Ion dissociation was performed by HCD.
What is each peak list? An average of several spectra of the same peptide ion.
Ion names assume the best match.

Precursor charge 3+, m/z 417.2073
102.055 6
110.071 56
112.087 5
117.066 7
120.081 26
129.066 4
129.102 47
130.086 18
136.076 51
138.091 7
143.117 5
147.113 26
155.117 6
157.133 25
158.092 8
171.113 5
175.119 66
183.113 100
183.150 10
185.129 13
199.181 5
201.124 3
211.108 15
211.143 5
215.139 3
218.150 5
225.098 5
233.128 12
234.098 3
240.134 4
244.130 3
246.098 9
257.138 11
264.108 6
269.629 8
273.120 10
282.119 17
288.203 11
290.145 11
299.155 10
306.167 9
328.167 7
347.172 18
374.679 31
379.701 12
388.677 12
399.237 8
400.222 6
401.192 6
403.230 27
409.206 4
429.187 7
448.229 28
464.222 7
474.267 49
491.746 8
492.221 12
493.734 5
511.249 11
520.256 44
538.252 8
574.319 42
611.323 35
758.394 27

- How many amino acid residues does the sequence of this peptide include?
  Length: 11 residues.

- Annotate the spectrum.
  175.119: y1, 290.145: y2, 403.230: y3, 474.267: y4, 611.323: y5, 306.167: y5^2+, 758.394: y6, 379.701: y6^2+, 448.229: y7^2+, 491.746: y8^2+, 328.167: y8^3+, 520.256: y9^2+, 347.172: y9^3+, 211.108: b2, 492.221: b5, 388.677: b7^2+, 538.252: b10^2+, 158.092: y1-NH3, 273.120: y2-NH3, 511.249: y9-H2O^2+, 183.113: a2, 240.134: a3, 464.222: a5, 157.133: int(AL-CO), 185.129: int(AL), 225.098: int(SH), 244.130: int(VGS), 264.108: int(GSH-H2O), 282.119: int(GSH), 429.187: int(GSHF), 110.071: H immonium, 112.087: R-NH3 immonium, 120.081: F immonium

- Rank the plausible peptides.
  - E[-18.0106]VGSHFHALDR, 99%